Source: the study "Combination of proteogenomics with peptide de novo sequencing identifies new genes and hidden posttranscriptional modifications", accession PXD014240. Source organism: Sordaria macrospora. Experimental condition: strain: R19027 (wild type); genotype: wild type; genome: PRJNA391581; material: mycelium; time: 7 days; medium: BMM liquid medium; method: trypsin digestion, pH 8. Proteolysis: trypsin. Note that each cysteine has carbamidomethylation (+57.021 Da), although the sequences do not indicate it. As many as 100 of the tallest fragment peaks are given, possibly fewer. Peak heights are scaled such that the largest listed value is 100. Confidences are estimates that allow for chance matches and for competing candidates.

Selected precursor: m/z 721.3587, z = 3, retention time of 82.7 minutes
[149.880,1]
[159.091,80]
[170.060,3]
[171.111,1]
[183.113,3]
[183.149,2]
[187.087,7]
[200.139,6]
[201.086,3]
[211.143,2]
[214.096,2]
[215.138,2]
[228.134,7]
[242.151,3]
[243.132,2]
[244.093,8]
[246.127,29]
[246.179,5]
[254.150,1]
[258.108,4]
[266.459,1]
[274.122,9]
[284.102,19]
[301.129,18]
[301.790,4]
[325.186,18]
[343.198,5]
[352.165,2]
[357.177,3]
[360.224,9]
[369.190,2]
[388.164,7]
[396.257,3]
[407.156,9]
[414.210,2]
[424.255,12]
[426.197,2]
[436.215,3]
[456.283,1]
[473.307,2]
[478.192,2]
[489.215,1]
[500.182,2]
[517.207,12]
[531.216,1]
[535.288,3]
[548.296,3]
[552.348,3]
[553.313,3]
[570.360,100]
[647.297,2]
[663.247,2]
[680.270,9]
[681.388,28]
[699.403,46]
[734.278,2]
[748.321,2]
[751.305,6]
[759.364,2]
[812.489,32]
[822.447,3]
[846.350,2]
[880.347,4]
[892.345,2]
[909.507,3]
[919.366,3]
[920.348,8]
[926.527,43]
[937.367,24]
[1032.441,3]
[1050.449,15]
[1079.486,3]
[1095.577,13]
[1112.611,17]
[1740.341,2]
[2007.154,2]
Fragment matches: y2 246.18 | y3 360.22 | y4 473.31 | y5 570.36 | y6 699.40 | y7 812.49 | y8 926.53 | y9 1112.61 | b2 274.12 | b3 388.16 | b4 517.21 | b5 680.27 | b6 751.31 | b7 880.35 | b8 937.37 | b9 1050.45 | y3-NH3 343.20 | y4-NH3 456.28 | y6-H2O 681.39 | y8-NH3 909.51 | y9-NH3 1095.58 | y9-NH3++ 548.30 | b4-NH3 500.18 | b5-NH3 663.25 | b6-NH3 734.28 | b8-H2O 919.37 | b8-NH3 920.35 | b9-H2O 1032.44 | a2 246.13 | a4 489.22 | GI internal 171.11 | PL-CO internal 183.15 | IN-CO internal 200.14 | AE internal 201.09 | PL internal 211.14 | IE-CO internal 215.14 | IN internal 228.13 | IE internal 243.13 | NE internal 244.09 | AEG internal 258.11 | WN internal 301.13 | PLN internal 325.19 | INE internal 357.18 | NEY internal 407.16 | IWN internal 414.21 | PLNV internal 424.26 | NEYA internal 478.19 | imm(W) 159.09
Likeliest peptide: CINEYAEGIWNIEPLNVK
Est. probability: 99%
Modifications: only the fixed ones
Formula: C97H148N24O30S
Monoisotopic mass: 2161.0514 Da
Precursor error: +1.3 ppm
Backbone bonds with an ion: 15 of 17
Protein match: Alpha-1,4 glucan phosphorylase (SMACR_09126, A0A8S8ZGG3)
Species: Sordaria macrospora
Precursor neutral mass: 2161.054 Da
Order not shown by the fragments: C1-I2, V17-K18